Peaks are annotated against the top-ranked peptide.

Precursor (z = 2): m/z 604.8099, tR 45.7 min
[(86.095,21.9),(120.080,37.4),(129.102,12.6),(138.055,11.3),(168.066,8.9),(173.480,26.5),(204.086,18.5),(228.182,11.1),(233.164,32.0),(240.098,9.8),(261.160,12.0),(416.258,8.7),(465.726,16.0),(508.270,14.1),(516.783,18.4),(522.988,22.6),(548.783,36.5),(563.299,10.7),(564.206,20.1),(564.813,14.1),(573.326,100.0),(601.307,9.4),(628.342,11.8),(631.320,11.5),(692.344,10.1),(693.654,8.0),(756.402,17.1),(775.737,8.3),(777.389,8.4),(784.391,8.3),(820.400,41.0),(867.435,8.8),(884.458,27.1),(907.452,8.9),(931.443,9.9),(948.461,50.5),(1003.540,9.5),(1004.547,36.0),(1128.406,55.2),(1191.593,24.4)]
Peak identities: immonium L/I 86.095, immonium F 120.080, a2 233.164, b2 261.160, y3 416.258, y7-H2O^2+ 465.726, y4 563.299, y5-CH4SO 628.342, y5 692.344, y6-CH4SO 756.402, y6 820.400, y7-CH4SO 884.458, y7-NH3 931.443, y7 948.461
Peptide: FLQQEM[+15.9949]QRL
How sure: almost certain
Close rivals: n/a
Modified residues: oxidation on M6; Formula: C52H85N15O16S; Source protein: Calmodulin-regulated spectrin-associated protein 2 (CAMSAP2, Q08AD1); Protein positions: 904-912; Taxon: Homo sapiens; Residues whose order the peaks leave open: F1-L2, Q7-L9

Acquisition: The sample comes from Homo sapiens. Recorded for this sample: run type: fraction series; strain: SK-N-MC expressing HLA-A*02:01; material: cells; health: Ewing sarcoma; treatment: untreated; extract: HLA class I peptides (bb7.2 immunoprecipitation); fraction: 2. The peptides under study were measured in the absence of a protease digestion step. The spectra were recorded on Orbitrap Fusion.